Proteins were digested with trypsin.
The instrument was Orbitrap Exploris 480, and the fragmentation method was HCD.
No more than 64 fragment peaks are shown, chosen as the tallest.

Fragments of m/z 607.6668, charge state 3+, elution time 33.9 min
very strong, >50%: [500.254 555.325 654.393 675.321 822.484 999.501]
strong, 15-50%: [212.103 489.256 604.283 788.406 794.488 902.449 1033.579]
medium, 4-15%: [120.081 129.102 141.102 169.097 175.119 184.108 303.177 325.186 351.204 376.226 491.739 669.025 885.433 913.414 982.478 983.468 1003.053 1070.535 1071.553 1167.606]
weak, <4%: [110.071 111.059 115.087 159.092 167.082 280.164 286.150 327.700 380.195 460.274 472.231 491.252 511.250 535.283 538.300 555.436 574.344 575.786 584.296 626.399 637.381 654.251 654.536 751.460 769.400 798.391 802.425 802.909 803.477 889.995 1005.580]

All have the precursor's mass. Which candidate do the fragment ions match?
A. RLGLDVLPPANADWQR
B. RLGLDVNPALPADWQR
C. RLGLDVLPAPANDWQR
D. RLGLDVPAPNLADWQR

D, sequence RLGLDVPAPNLADWQR. Counting the matched b and y ions gives 10 for A, 10 for B, 9 for C and 18 for D.

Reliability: secure
Interpreted peaks: [(654.393, "b6"), (822.484, "b8"), (555.325, "b5"), (999.501, "y8"), (675.321, "y5"), (500.254, "y8(2+)"), (794.488, "a8"), (489.256, "y3"), (212.103, "internal PN"), (604.283, "y4"), (902.449, "y7"), (788.406, "y6"), (1033.579, "b10"), (491.739, "y8-17(2+)"), (982.478, "y8-17"), (169.097, "internal PA"), (325.186, "internal PNL"), (175.119, "y1"), (1070.535, "y9"), (141.102, "internal PA-28"), (184.108, "internal PN-28"), (376.226, "b7(2+)"), (303.177, "y2"), (626.399, "a6"), (327.700, "b6(2+)"), (511.250, "internal PNLAD"), (584.296, "y10(2+)"), (380.195, "internal PAPN"), (460.274, "b9(2+)"), (286.150, "y2-17"), (491.252, "y8-18(2+)"), (575.786, "y10-17(2+)"), (159.092, "immonium W"), (538.300, "b5-17"), (1005.580, "a10"), (472.231, "y3-17")]